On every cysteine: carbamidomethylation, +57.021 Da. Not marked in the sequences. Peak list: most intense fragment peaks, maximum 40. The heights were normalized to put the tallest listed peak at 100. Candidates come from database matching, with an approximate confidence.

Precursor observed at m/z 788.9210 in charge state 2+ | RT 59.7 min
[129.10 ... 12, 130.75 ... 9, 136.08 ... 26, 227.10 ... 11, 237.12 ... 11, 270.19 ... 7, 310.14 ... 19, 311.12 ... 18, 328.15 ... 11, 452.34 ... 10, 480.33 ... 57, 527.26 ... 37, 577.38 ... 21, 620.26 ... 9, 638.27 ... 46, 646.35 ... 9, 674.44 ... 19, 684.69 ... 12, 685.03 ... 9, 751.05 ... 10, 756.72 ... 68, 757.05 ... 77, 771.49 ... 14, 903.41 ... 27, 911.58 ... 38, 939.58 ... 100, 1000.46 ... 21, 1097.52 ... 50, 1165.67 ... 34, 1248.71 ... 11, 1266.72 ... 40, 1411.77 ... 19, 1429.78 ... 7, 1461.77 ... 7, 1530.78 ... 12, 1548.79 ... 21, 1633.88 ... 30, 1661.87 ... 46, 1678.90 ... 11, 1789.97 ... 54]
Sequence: RIPLPPPPAPETYE - firm
PTMs: none | Formula: C74H113N17O21 | Calculated monoisotopic mass: 1575.8297 Da | Matched intensity: 58% | Organism: Homo sapiens | Neutral mass: 1575.827 Da | Order taken from the database: R1-I2, P3-L4, P8-A9, P10-E11
Annotated peaks:
136.08	immonium Y
227.10	int. PE
270.19	b2
310.14	int. PET-18
311.12	y2
328.15	int. PET
452.34	a4
480.33	b4
577.38	b5
620.26	y5-18
638.27	y5
674.44	b6
771.49	b7
903.41	y8
911.58	a9
939.58	b9
1000.46	y9
1097.52	y10
1165.67	b11
1248.71	b12-18
1266.72	b12
1411.77	b13-18
1429.78	b13

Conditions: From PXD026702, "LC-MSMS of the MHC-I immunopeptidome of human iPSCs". The sample was taken from Homo sapiens. Sample conditions: strain: Fibro-iPSC; material: cells; treatment: untreated; extract: MHC class I immunoprecipitation (W6/32). Keep in mind that nobody digested this sample with a protease before measuring it. Instrument: Q Exactive HF.